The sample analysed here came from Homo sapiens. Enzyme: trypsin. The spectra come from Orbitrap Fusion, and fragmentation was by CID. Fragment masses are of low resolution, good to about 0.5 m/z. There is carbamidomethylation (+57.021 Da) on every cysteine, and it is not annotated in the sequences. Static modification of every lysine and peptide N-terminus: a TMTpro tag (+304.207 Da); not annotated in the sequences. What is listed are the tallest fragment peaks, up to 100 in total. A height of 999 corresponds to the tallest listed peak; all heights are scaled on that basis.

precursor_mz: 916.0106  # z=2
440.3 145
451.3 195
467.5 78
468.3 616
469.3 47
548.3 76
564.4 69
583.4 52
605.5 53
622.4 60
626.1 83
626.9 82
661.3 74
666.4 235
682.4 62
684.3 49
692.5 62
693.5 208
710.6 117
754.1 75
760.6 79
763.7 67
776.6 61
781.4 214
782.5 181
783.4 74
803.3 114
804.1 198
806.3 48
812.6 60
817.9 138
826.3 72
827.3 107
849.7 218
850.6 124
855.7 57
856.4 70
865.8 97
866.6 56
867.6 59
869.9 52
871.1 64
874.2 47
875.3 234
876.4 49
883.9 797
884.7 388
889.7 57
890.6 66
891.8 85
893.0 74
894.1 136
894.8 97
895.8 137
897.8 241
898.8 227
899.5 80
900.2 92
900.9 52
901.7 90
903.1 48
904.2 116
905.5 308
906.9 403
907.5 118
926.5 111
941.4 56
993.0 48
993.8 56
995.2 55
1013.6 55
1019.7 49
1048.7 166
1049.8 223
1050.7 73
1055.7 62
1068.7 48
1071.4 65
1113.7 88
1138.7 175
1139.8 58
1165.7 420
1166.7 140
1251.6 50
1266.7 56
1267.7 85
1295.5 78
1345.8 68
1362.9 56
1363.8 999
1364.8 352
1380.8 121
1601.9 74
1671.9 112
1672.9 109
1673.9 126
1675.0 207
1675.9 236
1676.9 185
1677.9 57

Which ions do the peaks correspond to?
| m/z | ion |
|---|---|
| 451.3 | y(1) +K |
| 564.4 | y(2) +L |
| 693.5 | y(3) +E |
| 905.5 | y(5) +PD |
| 1068.7 | y(6) +Y |
| 1165.7 | y(7) +P |
| 583.4 | y(7)²⁺ |
| 1266.7 | y(8) +T |
| 1363.8 | y(9) +P |
| 682.4 | y(9)²⁺ |
| 468.3 | b(1) +Y |
| 666.4 | b(3) +PT |
| 926.5 | b(5) +PY |
| 1138.7 | b(7) +PD |
| 1267.7 | b(8) +E |
| 1380.8 | b(9) +L |
| 1345.8 | y(9)-H2O |
| 548.3 | b(2)-NH3 |
| 1362.9 | b(9)-H2O |
| 440.3 | a(1) |
| 906.9 | precursor-H2O²⁺ |
| 469.3 | b(1) M+1 |
| 1139.8 | b(7) M+1 |
| 1166.7 | y(7) M+1 |
| 1364.8 | y(9) M+1 |

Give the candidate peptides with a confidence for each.
1. YPTPYPDELK - firm, 99%

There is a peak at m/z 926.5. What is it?
mz=926.5; ion=b(5); description=the first 5 residues (YPTPY), charge 1+

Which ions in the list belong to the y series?
y1, y2, y3, y5, y6, y7, y8 and y9.